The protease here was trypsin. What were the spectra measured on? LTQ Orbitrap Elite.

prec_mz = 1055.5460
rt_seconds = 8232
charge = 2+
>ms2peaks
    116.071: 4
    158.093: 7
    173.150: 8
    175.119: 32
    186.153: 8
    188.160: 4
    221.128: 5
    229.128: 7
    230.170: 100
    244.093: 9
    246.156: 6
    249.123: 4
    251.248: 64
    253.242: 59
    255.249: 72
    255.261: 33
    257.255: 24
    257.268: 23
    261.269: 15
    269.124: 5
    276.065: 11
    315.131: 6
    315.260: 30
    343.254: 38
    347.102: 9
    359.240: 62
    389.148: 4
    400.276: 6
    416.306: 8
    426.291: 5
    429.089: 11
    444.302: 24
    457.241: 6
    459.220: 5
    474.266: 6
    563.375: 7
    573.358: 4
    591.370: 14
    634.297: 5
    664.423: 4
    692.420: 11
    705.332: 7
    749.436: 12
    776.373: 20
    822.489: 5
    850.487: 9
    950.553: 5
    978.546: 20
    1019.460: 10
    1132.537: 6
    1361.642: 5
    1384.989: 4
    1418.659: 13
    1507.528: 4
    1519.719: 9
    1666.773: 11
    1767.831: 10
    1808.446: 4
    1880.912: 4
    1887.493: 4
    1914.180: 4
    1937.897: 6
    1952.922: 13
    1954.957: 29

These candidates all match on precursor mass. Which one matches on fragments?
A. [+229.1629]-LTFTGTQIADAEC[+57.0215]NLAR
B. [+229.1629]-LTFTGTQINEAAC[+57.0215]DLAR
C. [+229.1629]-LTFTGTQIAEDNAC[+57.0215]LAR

Pick B, [+229.1629]-LTFTGTQINEAAC[+57.0215]DLAR.

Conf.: very strong, 99%
Fragment ions:
mz,ion
230.170,tag ion
359.240,y3
343.254,b1
175.119,y1
315.260,a1
444.302,b2
978.546,b7
776.373,y7
591.370,b3
1418.659,y13
749.436,b5
692.420,b4
276.065,C[+57.0215]D internal
1666.773,y15
1767.831,y16
1019.460,y9
1519.719,y14
347.102,AC[+57.0215]D internal
244.093,NE internal
850.487,b6
416.306,a2
705.332,y6
158.093,y1-NH3
229.128,y2-NH3
563.375,a3
1132.537,y10
474.266,y4
246.156,y2
457.241,y4-NH3
315.131,NEA internal
221.128,TF-CO internal
950.553,a7
426.291,b2-H2O
1361.642,y12
822.489,a6
634.297,y5
573.358,b3-H2O
389.148,C[+57.0215]DL internal
249.123,TF internal
664.423,a4